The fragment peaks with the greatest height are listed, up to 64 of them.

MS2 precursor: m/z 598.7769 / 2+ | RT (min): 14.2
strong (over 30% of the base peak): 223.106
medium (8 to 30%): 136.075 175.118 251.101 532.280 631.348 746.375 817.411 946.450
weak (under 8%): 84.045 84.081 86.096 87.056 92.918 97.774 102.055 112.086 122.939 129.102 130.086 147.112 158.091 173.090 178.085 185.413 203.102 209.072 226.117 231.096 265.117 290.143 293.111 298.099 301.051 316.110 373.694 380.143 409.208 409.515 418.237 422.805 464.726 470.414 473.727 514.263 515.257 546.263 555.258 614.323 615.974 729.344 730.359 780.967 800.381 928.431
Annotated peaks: y1 at 175.118 | y2 at 290.143 | y3 at 418.237 | y4 at 532.280 | y5 at 631.348 | y6 at 746.375 | y6^2 at 373.694 | y7 at 817.411 | y7^2 at 409.208 | y8 at 946.450 | y8^2 at 473.727 | y9^2 at 555.258 | b2 at 251.101 | b3 at 380.143 | y1-NH3 at 158.091 | y4-H2O at 514.263 | y4-NH3 at 515.257 | y5-NH3 at 614.323 | y6-NH3 at 729.344 | y7-NH3 at 800.381 | y8-H2O^2 at 464.726 | a2 at 223.106 | internal YE-CO at 265.117 | internal YE at 293.111 | internal EAD-H2O at 298.099 | internal EAD at 316.110 | Imm-E-H2O at 84.045 | Imm-K-NH3 at 84.081 | Imm-N at 87.056 | Imm-E at 102.055 | Imm-R-NH3 at 112.086 | Imm-Y at 136.075
ID: SYEADVNKDR
Assignment confidence: 99%
Formula: C49H77N15O20
Mass error: -6.4 ppm
Intensity explained: 86%
Bonds covered: 9 of 9
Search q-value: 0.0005
Protein match: Gamma-glutamyl phosphate reductase (proA, A0A0K2GAX5)
Residues: 64-73
Order not shown by the fragments: none

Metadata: Sample organism: Nitrospira moscoviensis. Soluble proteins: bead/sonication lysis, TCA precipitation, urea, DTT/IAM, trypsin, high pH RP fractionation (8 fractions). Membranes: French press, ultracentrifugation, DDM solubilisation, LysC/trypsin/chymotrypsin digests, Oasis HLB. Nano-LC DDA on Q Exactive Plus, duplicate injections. Recorded for this sample: run type: fraction series; strain: M-1; genome: NZ_CP011801.1; material: cells; medium: NOB mineral salts medium with nitrite; setting: membrane bioreactor, steady state; extract: soluble protein fraction, high pH reversed-phase fractionated; fraction: high pH fraction 1. The digesting enzyme was trypsin.